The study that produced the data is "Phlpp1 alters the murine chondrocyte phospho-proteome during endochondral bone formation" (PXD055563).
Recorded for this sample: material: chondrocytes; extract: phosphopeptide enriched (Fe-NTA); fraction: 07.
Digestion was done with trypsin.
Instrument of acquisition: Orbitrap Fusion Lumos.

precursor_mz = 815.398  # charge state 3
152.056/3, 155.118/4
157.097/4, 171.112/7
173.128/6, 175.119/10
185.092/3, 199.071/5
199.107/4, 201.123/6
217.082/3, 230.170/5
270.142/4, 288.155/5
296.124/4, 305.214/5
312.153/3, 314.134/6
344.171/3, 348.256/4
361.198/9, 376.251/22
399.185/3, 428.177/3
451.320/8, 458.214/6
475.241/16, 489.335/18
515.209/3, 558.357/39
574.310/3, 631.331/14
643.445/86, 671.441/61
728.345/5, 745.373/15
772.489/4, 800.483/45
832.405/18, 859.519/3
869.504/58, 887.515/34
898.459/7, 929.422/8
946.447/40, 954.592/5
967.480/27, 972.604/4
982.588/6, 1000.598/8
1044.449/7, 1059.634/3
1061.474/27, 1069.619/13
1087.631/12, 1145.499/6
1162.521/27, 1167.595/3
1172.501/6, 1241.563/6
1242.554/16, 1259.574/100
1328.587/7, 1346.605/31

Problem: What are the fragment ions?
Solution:
175.119: y1 +R
361.198: y2 +W
475.241: y3 +N
574.310: y4 +V
631.331: y5 +G
745.373: y6 +N
832.405: y7 +S
946.447: y8 +N
1061.474: y9 +D
1162.521: y10 +T
1259.574: y11 +P
1346.605: y12 +S
376.251: b1 +(+304.21)-A
489.335: b2 +L
898.459: b5 +S(+79.97)IE
344.171: y2-17
458.214: y3-17
728.345: y6-17
929.422: y8-17
1044.449: y9-17
1145.499: y10-17
1241.563: y11-18
1242.554: y11-17
1328.587: y12-18
558.357: b3-98
671.441: b4-98
800.483: b5-98
887.515: b6-98
967.480: b6-18
1000.598: b7-98
1087.631: b8-98
1167.595: b8-18
348.256: a1
157.097: internal-GV
171.112: internal-PT-28
173.128: internal-SL-28
185.092: internal-SP
199.071: internal-ES-18
199.107: internal-PT
201.123: internal-SL
217.082: internal-ES
270.142: internal-SLS-18
288.155: internal-SLS
296.124: internal-PTD-18
314.134: internal-PTD
428.177: internal-PTDN
515.209: internal-PTDNS
305.214: cleaved tag

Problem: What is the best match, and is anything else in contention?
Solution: (+304.21)-ALS(+79.97)IESLSPTDNSNGVNWR
Match probability: 99%

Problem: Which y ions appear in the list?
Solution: y1, y2, y3, y4, y5, y6, y7, y8, y9, y10, y11 and y12.